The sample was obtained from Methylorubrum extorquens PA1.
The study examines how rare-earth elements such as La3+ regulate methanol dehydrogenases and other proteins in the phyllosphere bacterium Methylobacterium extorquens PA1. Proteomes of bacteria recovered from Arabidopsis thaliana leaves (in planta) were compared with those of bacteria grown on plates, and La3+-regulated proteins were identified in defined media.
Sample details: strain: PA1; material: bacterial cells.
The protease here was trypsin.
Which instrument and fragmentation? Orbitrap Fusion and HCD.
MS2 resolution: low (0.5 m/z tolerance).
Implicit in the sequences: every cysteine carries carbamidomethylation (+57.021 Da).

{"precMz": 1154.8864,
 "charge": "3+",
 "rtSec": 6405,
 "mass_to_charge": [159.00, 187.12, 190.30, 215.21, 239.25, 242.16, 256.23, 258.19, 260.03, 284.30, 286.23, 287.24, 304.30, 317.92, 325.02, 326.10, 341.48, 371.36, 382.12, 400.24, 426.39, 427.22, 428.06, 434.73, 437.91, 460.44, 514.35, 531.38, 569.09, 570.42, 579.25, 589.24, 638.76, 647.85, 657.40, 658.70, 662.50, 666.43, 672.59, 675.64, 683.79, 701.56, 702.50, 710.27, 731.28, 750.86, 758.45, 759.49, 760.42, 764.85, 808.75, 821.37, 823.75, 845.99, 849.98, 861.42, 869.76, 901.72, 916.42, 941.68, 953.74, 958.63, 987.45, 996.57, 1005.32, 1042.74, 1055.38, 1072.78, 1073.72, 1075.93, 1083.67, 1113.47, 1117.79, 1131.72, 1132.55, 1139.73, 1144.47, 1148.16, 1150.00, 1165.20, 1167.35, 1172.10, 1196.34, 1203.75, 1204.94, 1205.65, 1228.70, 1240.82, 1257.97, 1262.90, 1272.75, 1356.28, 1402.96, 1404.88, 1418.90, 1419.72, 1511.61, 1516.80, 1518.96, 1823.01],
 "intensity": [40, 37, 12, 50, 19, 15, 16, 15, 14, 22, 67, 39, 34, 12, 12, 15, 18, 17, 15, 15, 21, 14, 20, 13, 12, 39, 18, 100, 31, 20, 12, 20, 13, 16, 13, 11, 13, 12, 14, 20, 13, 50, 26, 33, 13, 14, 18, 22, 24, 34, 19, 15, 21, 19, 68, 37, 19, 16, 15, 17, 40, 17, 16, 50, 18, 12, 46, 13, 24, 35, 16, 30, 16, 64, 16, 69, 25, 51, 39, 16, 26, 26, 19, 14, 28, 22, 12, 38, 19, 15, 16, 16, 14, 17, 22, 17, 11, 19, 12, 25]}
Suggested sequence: TIAMPADTNANGDIFGGWVLSQMDQAGGIAGVER [0.90]
Formula: C148H232N42O50S2
Theoretical neutral mass: 3461.6344 Da
Precursor mass error: +0.9 ppm
Cleavages seen: 13 of 33
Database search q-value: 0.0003
Precursor neutral mass: 3461.637 Da
Order taken from the database: T1-I2, M4-P5, A6-D13, I14-L20, D24-A26, G28-I29, G31-V32, E33-R34
Peak labels: W immonium (159.00); a2 (187.12); b2 (215.21); b3 (286.23); y2 (304.30); y4 (460.44); b5 (514.35); y5 (531.38); y13(2+) (666.43); y7 (701.56); y7+i (702.50); y8 (758.45); y11 (1072.78); b23(2+) (1196.34); y12 (1203.75); b13 (1272.75); y14 (1418.90); y14+i (1419.72)